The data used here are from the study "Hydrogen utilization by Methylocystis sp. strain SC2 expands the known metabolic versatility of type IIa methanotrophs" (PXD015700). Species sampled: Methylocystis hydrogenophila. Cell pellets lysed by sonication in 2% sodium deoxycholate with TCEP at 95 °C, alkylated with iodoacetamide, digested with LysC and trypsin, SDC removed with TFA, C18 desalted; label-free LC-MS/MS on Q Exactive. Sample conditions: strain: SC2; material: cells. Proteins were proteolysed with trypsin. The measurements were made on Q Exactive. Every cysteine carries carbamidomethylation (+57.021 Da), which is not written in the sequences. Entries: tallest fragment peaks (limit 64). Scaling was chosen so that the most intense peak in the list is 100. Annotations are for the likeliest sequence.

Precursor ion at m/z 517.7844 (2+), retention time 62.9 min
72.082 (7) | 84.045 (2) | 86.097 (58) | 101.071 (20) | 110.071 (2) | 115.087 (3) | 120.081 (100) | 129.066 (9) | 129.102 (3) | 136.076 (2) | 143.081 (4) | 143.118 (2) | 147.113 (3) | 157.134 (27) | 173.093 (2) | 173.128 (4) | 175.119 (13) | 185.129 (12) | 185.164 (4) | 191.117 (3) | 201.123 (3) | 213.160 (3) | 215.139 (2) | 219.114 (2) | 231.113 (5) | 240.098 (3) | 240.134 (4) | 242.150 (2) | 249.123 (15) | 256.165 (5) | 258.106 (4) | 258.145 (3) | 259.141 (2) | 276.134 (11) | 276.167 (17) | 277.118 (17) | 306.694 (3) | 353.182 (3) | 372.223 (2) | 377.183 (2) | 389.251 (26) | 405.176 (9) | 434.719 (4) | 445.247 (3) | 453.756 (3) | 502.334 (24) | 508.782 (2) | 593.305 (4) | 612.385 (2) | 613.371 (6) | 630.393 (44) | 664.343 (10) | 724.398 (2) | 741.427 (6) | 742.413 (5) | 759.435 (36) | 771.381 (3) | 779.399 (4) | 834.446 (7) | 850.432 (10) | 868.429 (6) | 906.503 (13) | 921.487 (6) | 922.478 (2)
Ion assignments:
  175.119 y1 +R
  276.167 y2 +T
  389.251 y3 +I
  502.334 y4 +I
  630.393 y5 +Q
  759.435 y6 +E
  906.503 y7 +F
  453.756 y7++
  129.066 b2 +GA
  276.134 b3 +F
  405.176 b4 +E
  259.141 y2-NH3
  372.223 y3-NH3
  612.385 y5-H2O
  613.371 y5-NH3
  306.694 y5-H2O++
  741.427 y6-H2O
  742.413 y6-NH3
  445.247 y7-NH3++
  101.071 a2
  377.183 a4
  508.782 prec-H2O++
  191.117 internal-AF-CO
  215.139 internal-IT
  219.114 internal-AF
  240.098 internal-EQ-H2O
  242.150 internal-QI
  249.123 internal-FE-CO
  258.106 internal-EQ
  277.118 internal-FE
  84.045 immonium E-H2O
  86.097 immonium L/I
  120.081 immonium F
Proposed sequence: GAFEQIITR
Est. probability: 50%
Next best: GAFEQILTR (prob. 50%)
Leucine and isoleucine cannot be told apart here.